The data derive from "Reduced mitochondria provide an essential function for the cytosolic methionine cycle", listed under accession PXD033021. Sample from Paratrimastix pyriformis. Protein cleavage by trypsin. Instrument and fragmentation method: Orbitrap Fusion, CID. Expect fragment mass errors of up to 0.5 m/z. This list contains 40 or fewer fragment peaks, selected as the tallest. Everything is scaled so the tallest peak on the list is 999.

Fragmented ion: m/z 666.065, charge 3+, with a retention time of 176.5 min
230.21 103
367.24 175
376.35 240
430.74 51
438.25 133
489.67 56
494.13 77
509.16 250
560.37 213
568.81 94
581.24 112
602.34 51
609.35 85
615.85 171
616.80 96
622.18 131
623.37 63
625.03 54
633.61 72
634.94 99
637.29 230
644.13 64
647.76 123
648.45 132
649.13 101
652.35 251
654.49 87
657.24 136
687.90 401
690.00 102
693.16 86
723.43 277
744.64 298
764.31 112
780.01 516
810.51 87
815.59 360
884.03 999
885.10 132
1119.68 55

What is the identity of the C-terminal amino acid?
N (asparagine).

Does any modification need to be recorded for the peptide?
Modified: yes (a TMT 6/10/11-plex tag on the N-terminus).

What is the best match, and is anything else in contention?
[TMT6plex]-LPALVPGELLAALAAHPN
Chance of being right: 99%
Other contenders: none found

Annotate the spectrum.
m/z 230.21: y2
m/z 367.24: y3
m/z 438.25: y4
m/z 509.16: y5
m/z 622.18: y6
m/z 693.16: y7
m/z 764.31: y8
m/z 637.29: y13^2
m/z 723.43: b5
m/z 652.35: b11^2
m/z 687.90: b12^2
m/z 744.64: b13^2
m/z 780.01: b14^2
m/z 815.59: b15^2
m/z 884.03: b16^2
m/z 560.37: y11^2 or b9^2
m/z 623.37: y6+i